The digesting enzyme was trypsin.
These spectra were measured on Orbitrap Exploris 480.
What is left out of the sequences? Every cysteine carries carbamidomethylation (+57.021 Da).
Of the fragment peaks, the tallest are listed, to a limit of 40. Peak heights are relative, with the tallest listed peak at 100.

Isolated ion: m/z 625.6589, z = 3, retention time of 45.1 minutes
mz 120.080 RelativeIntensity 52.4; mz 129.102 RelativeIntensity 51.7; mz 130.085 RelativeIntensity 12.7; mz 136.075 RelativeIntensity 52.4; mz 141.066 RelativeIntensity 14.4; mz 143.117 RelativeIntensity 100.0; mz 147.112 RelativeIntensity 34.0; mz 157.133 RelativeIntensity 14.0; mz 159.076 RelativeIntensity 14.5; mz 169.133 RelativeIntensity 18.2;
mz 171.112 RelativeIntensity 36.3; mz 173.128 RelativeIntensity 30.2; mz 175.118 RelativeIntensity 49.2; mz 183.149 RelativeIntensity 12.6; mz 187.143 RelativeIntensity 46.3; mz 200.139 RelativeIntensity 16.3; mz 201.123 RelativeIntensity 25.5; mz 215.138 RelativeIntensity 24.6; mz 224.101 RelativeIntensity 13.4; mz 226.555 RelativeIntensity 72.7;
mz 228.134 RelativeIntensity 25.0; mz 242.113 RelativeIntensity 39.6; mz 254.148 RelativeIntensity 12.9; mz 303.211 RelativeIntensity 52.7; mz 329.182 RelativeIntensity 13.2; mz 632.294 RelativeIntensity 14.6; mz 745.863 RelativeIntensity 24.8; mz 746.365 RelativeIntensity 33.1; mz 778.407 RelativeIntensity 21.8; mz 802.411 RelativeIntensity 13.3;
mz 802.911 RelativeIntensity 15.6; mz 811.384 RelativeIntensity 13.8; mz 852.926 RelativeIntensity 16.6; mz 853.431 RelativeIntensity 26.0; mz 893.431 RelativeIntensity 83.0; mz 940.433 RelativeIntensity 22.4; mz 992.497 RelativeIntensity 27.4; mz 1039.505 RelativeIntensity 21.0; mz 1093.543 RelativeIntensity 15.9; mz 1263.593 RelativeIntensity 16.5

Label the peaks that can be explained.
136.075	imm(Y)
143.117	a(2)
171.112	b(2)
175.118	y(1)
254.148	b(3)-H2O
303.211	y(2)
329.182	internal TIN
632.294	y(10)++
745.863	y(12)++
746.365	y(12)++ isotope
802.411	y(13)++
802.911	y(13)++ isotope
811.384	y(6)
852.926	y(14)++
853.431	y(14)++ isotope
940.433	y(7)
1039.505	y(8)
1263.593	y(10)

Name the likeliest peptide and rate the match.
GITINISHVEYQ(+0.98)TDKR
Assignment confidence: fairly high